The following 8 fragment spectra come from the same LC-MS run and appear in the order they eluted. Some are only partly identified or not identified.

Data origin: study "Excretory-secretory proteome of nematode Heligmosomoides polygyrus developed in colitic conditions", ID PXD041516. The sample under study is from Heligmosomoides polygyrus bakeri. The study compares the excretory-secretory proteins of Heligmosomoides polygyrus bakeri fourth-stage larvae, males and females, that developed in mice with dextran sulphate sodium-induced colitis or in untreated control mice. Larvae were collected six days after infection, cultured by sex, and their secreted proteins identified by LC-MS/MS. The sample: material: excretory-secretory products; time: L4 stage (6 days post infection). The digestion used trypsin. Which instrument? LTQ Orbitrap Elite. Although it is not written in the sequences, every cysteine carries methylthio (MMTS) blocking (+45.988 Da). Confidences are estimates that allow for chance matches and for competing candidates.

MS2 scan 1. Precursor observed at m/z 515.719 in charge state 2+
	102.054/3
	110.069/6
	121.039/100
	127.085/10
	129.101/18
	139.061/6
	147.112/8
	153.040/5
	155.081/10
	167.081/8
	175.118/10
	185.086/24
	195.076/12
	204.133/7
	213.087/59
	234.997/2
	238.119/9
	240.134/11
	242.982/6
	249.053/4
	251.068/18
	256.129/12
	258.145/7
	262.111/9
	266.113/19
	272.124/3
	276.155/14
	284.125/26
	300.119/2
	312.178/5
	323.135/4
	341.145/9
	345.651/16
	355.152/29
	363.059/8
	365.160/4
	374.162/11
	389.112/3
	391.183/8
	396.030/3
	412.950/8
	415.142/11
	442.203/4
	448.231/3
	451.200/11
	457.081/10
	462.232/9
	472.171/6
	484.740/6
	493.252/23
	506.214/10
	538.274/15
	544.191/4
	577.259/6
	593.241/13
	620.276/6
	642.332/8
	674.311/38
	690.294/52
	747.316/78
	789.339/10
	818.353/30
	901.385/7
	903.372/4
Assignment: no reliable match

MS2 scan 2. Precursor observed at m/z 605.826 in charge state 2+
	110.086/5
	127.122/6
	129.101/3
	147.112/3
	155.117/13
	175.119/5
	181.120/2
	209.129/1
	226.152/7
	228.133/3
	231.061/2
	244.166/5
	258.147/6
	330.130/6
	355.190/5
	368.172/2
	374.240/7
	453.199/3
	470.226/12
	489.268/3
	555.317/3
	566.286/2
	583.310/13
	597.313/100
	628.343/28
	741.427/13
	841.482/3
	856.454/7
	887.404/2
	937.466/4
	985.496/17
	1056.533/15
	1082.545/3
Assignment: (+26)-KAEDIPQEVR (0.90)
Mods: an acetaldehyde adduct on the N-terminus
Monoisotopic mass: 1209.6354 Da
Ion assignments: 597.313 precursor-NH3^2+; 628.343 y5; 985.496 y8; 1056.533 y9; 583.310 b5; 741.427 y6; 155.117 b1; 470.226 b4; 856.454 y7; 127.122 a1; 175.119 y1; 937.466 b8; 555.317 a5; 453.199 b4-NH3; 566.286 b5-NH3; 209.129 b2-NH3

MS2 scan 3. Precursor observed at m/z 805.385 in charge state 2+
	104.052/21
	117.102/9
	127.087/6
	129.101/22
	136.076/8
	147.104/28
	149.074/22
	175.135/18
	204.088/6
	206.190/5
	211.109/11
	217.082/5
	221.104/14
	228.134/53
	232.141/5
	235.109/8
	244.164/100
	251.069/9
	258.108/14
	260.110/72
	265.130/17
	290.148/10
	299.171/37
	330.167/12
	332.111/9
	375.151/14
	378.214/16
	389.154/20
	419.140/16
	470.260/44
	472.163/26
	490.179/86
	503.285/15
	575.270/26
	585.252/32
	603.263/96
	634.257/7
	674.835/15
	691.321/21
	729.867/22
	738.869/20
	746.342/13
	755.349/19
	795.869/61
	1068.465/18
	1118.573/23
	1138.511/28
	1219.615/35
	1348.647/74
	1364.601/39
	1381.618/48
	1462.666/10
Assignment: MQETDEYKLPEPK at M+2 (0.99)
Mods: none
Molecular formula: C70H110N16O25S
Monoisotopic mass: 1606.7549 Da
From protein: Surface protein (HPBE_LOCUS6345, A0A183FHR4)
Protein's organism: Heligmosomoides polygyrus
Ion assignments: 244.164 y2; 1348.647 y11; 260.110 b2; 795.869 precursor-NH3^2+; 470.260 y4; 1364.601 b11; 1219.615 y10; 1138.511 b9; 1118.573 y9; 729.867 y12-H2O^2+; 129.101 y1-H2O; 104.052 imm. M; 738.869 y12^2+; 389.154 b3; 674.835 y11^2+; 258.108 int. QE; 136.076 imm. Y; 217.082 int. TD

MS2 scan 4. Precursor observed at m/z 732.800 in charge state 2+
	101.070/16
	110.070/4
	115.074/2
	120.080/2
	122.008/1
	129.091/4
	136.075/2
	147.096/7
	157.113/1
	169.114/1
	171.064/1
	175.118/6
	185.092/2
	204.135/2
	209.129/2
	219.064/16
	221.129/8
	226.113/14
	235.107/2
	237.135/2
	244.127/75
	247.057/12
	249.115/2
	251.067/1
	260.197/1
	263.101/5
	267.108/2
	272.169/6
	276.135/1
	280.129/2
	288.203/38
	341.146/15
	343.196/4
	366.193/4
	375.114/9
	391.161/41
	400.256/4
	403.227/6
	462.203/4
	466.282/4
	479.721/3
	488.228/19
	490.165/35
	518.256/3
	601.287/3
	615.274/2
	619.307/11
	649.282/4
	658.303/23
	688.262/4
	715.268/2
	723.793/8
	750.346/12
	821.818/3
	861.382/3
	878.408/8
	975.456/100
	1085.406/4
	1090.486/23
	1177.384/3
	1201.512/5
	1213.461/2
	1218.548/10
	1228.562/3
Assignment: CPQN(deam)PQMTDDLR (0.50); else CPQN(deam)PQMTDDIR (0.50)
These differ only by I and L, which have the same mass.
Ion assignments (top candidate): 975.456 y8; 288.203 y2; 1090.486 y9; 658.303 y11^2+; 488.228 y8^2+; 101.070 imm. Q; 219.064 a2; 341.146 int. PQN(deam); 750.346 y6; 247.057 b2; 619.307 y5; 1218.548 y10; 375.114 b3; 723.793 precursor-H2O^2+; 878.408 y7; 175.118 y1; 403.227 y3; 1201.512 y10-NH3; 688.262 int. PQMTDD; 518.256 y4; 1177.384 b10; 861.382 y7-NH3; 479.721 y8-NH3^2+; 601.287 y5-H2O; 122.008 a1

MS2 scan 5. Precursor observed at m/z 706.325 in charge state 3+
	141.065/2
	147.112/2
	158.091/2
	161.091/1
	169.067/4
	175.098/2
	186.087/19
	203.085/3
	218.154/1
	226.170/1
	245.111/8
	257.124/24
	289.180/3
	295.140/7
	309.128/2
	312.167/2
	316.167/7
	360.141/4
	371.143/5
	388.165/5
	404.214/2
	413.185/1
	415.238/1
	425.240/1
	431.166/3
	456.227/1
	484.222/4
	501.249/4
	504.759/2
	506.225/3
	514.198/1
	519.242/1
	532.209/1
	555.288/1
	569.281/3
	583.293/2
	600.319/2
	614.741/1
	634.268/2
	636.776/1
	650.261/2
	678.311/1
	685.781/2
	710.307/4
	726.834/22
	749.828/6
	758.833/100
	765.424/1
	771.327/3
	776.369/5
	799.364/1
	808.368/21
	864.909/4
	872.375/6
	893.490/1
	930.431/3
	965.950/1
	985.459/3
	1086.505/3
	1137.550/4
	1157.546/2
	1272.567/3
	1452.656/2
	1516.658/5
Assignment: ANAMLVPM(ox)DATITHDDDAAK at M+1 (0.85)
Mods: oxidation on M8
Molecular formula: C87H142N24O33S2
Monoisotopic mass: 2114.9613 Da
From protein: Venom allergen/ancylostoma secreted protein-like 7 isoform 3 (G4XWX6)
Protein's organism: Heligmosomoides polygyrus
Ion assignments: 758.833 y14^2+; 257.124 b3; 726.834 y14-CH4SO^2+; 808.368 y15^2+; 186.087 b2; 316.167 int. AML; 872.375 y8; 749.828 y14-H2O^2+; 776.369 y15-CH4SO^2+; 1516.658 y14; 388.165 b4; 371.143 b4-NH3; 501.249 b5; 710.307 y13^2+; 864.909 y16^2+; 484.222 b5-NH3; 1086.505 y10; 203.085 int. AM; 1272.567 y12; 771.327 y7; 985.459 y9; 930.431 y17^2+; 147.112 y1; 1157.546 y11; 583.293 b6-NH3; 309.128 y6-NH3^2+; 158.091 a2; 404.214 y4; 1452.656 y14-CH4SO; 634.268 y6; 600.319 b6; 519.242 y5; 965.950 y18^2+; 799.364 b15^2+; 415.238 int. AMLV; 532.209 int. PM(ox)DAT; 678.311 y13-CH4SO^2+

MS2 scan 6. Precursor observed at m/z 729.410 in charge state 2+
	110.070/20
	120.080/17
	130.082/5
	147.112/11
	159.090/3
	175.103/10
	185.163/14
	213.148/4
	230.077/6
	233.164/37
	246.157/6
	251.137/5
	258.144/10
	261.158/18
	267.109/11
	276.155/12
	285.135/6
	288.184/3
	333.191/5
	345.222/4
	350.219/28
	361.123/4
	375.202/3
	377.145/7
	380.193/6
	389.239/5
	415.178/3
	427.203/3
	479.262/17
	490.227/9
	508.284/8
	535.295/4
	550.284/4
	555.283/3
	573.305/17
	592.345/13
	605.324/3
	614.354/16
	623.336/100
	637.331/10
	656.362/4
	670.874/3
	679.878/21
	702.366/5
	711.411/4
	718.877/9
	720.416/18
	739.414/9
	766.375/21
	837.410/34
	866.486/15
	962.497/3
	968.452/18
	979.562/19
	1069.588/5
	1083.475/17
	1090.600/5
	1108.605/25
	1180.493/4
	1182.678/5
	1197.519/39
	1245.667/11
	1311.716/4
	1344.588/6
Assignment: VLHELFKW(ox)IEK (0.75)
Ion assignments: 623.336 y9^2+; 233.164 int. LF-CO; 350.219 b3; 1108.605 y8; 679.878 y10^2+; 110.070 imm. H; 979.562 y7; 720.416 precursor-H2O^2+; 261.158 int. LF; 573.305 y4-H2O; 120.080 imm. F; 479.262 b4; 866.486 y6; 185.163 a2; 592.345 b5; 276.155 y2; 147.112 y1; 1245.667 y9; 267.109 int. HE; 258.144 y2-H2O; 739.414 b6; 380.193 int. LHE; 1090.600 y8-H2O; 1182.678 b9; 389.239 y3; 1069.588 b8; 656.362 b10^2+; 535.295 b8^2+; 1311.716 b10; 159.090 imm. W; 670.874 y10-H2O^2+

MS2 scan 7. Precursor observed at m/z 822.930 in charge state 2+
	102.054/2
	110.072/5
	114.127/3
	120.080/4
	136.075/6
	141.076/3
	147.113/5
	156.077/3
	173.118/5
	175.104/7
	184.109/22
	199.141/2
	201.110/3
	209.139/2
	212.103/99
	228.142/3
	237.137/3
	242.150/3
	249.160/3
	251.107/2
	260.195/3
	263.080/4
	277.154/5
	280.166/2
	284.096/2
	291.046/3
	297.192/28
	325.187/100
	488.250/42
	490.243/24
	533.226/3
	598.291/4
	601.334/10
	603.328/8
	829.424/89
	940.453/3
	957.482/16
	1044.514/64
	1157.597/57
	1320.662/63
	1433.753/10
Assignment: (+26)-NALYLSQPELPMSR (0.90)
Mods: an acetaldehyde adduct on the N-terminus
Monoisotopic mass: 1643.8341 Da
From protein: Peptidase_M13_N domain-containing protein (HPBE_LOCUS7969, A0A3P7XJ53)
Protein's organism: Heligmosomoides polygyrus
Ion assignments: 325.187 b3; 212.103 b2; 829.424 y7; 1044.514 y9; 1320.662 y11; 1157.597 y10; 488.250 b4; 297.192 a3; 490.243 y4; 184.109 a2; 957.482 y8; 601.334 b5; 1433.753 y12; 603.328 y5; 136.075 imm. Y; 277.154 int. LY; 940.453 y8-NH3; 249.160 int. LY-CO; 102.054 imm. E

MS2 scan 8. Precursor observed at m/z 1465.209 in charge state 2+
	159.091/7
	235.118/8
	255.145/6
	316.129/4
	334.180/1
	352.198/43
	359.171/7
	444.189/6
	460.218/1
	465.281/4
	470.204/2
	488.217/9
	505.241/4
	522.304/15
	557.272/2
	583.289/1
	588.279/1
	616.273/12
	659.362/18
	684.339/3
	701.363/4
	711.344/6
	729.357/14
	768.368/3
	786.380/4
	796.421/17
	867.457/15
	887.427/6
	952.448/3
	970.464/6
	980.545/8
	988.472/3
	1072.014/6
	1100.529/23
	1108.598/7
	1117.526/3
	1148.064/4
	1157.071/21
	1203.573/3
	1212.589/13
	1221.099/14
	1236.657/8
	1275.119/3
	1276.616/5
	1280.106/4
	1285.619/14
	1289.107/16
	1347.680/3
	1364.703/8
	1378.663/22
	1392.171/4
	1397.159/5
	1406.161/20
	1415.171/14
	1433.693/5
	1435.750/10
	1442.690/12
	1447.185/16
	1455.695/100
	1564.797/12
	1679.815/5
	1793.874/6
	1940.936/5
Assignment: TAWEQLGTTFNDEAQQQLAHHGLPHV at M+1 (0.99)
Mods: none
Molecular formula: C129H190N38O41
Monoisotopic mass: 2927.3951 Da
From protein: GLOBIN domain-containing protein (HPBE_LOCUS8958, A0A183FNA3)
Protein's organism: Heligmosomoides polygyrus
Ion assignments: 1455.695 precursor-H2O^2+; 352.198 y3; 1100.529 y20^2+; 1378.663 y24^2+; 1157.071 y21^2+; 1406.161 b25^2+; 659.362 y6; 796.421 y7; 1289.107 b23^2+; 867.457 y8; 522.304 y5; 1221.099 y22^2+; 1285.619 y23^2+; 729.357 b6; 1212.589 y22-NH3^2+; 1564.797 y14; 616.273 b5; 1435.750 y13; 488.217 b4; 235.118 int. PH; 980.545 y9; 1236.657 y11; 159.091 imm. W; 1108.598 y10; 359.171 b3; 444.189 int. WEQ; 887.427 b8; 255.145 y2; 1072.014 y19^2+; 970.464 b9-H2O; 1793.874 y16; 711.344 b6-H2O; 1940.936 y17; 1276.616 y23-H2O^2+; 1397.159 b25-H2O^2+; 1679.815 y15; 316.129 int. WE; 786.380 b7; 1148.064 y21-H2O^2+; 1280.106 b23-H2O^2+; 465.281 y4; 701.363 a6; 988.472 b9; 1117.526 b10-H2O; 768.368 b7-H2O; 1347.680 y12-NH3; 470.204 b4-H2O; 557.272 int. WEQL; 460.218 a4; 588.279 a5